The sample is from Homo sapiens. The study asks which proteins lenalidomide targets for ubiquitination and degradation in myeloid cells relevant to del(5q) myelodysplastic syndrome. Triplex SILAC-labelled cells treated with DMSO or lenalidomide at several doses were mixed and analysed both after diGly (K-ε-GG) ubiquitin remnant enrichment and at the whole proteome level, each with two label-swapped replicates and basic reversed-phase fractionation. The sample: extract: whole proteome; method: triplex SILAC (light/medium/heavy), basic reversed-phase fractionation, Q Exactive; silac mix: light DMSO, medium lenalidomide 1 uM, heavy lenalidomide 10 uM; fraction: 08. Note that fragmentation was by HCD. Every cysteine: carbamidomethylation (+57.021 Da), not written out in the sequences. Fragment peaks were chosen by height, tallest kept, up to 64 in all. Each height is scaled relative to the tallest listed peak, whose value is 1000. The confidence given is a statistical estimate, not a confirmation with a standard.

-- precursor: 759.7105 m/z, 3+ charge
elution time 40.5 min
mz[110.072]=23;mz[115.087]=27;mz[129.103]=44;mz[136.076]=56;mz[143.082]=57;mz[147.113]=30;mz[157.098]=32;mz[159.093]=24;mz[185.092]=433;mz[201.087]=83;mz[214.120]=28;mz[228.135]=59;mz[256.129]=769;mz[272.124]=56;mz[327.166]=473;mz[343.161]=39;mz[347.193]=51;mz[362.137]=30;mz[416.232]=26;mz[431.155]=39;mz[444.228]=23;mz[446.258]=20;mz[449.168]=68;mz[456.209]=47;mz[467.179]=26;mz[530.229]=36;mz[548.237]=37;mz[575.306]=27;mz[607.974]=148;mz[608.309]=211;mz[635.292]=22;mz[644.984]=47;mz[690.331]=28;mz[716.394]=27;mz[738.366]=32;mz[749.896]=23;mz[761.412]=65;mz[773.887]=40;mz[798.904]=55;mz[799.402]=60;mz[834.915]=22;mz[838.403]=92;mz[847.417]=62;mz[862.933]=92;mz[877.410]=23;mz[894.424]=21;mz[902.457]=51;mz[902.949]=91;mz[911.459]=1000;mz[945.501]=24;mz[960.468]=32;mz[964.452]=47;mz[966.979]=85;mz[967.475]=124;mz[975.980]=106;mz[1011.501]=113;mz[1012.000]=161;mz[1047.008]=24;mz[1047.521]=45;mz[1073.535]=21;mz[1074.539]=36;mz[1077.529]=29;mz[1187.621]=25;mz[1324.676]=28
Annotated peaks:
911.459 → y17(2+)
256.129 → b3
327.166 → b4
185.092 → b2
1012.000 → y19(2+)+i
967.475 → y18-NH3(2+)
1011.501 → y19(2+)
975.980 → y18(2+)
862.933 → y16(2+)
902.949 → y17-NH3(2+)
966.979 → y18-H2O(2+)
201.087 → internal AE
799.402 → y14(2+)+i
228.135 → a3
143.082 → internal AA
272.124 → internal AAE
798.904 → y14(2+)
347.193 → y3
902.457 → y17-H2O(2+)
456.209 → b5
129.103 → y1-H2O
343.161 → internal AAAE
1074.539 → y9
157.098 → a2
147.113 → y1
690.331 → y6
214.120 → internal AAA
1324.676 → y11
115.087 → internal AA-CO
575.306 → y5
1187.621 → y10
1047.008 → y20(2+)
945.501 → y8
110.072 → H immonium
1073.535 → y21-H2O(2+)
446.258 → y4
Interpretation: [Acetyl]-AAAAEPGAGSQHLEVRDEVAEK
Estimated confidence: 99%
Modifications: acetylation on the N-terminus | Chemical formula: C95H153N29O36 | Calculated monoisotopic mass: 2276.1033 Da | Error: +2.8 ppm | Taxon: Homo sapiens